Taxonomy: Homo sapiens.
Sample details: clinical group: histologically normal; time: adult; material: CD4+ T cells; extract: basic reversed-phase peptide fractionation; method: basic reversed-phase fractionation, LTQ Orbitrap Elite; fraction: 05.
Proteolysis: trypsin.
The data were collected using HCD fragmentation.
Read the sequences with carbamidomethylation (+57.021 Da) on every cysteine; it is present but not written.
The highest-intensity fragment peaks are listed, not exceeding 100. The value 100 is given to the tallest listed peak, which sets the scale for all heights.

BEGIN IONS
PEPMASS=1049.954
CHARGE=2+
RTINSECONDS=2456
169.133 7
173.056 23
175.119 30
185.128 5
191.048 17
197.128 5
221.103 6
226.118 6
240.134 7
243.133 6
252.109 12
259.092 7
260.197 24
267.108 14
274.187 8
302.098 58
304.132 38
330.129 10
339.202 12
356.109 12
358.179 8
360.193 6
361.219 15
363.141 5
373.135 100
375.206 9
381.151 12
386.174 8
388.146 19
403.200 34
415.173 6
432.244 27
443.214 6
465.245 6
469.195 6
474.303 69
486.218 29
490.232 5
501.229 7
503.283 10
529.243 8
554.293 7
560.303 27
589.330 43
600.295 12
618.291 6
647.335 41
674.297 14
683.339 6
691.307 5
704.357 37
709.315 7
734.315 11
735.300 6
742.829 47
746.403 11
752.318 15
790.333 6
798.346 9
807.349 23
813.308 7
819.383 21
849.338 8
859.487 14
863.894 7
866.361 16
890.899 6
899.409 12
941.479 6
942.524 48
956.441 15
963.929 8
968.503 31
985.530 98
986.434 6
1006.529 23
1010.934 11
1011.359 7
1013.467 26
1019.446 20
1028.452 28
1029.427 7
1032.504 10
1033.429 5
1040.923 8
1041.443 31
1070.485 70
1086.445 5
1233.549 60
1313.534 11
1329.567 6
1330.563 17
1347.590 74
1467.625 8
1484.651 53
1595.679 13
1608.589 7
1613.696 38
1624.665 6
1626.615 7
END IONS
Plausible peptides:
1. [+43.0058]-EEAIEHNYGGHDDDLSVR | high
PTMs: carbamylation on the N-terminus
Elemental formula: C86H127N27O35
Intensity explained: 59%
From protein: Ubiquitin carboxyl-terminal hydrolase 7 (USP7, Q93009)
Precursor neutral mass: 2097.893 Da
Annotation: y1+ at 175.12; y2+ at 274.19; y3+ at 361.22; y4+ at 474.30; y5+ at 589.33; y6+ at 704.36; y7+ at 819.38; y8+ at 956.44; y9+ at 1013.47; y10+ at 1070.49; y11+ at 1233.55; y12+ at 1347.59; y12++ at 674.30; y13+ at 1484.65; y13++ at 742.83; y14+ at 1613.70; y14++ at 807.35; y15++ at 863.89; y16++ at 899.41; y17++ at 963.93; b1+ at 173.06; b2+ at 302.10; b3+ at 373.14; b4+ at 486.22; b6+ at 752.32; b7+ at 866.36; b8+ at 1029.43; b9+ at 1086.45; b14++ at 813.31; y12-NH3+ at 1330.56; y13-NH3+ at 1467.63; y14-H2O+ at 1595.68; y14-H2O++ at 798.35; y16-NH3++ at 890.90; b6-H2O+ at 734.32; b7-NH3+ at 849.34; b14-NH3+ at 1608.59; precursor-NH3++ at 1041.44; AI internal at 185.13; IE internal at 243.13; HN internal at 252.11; EH internal at 267.11; EHN-H2O internal at 363.14; EHN internal at 381.15; HNY internal at 415.17; EAIE internal at 443.21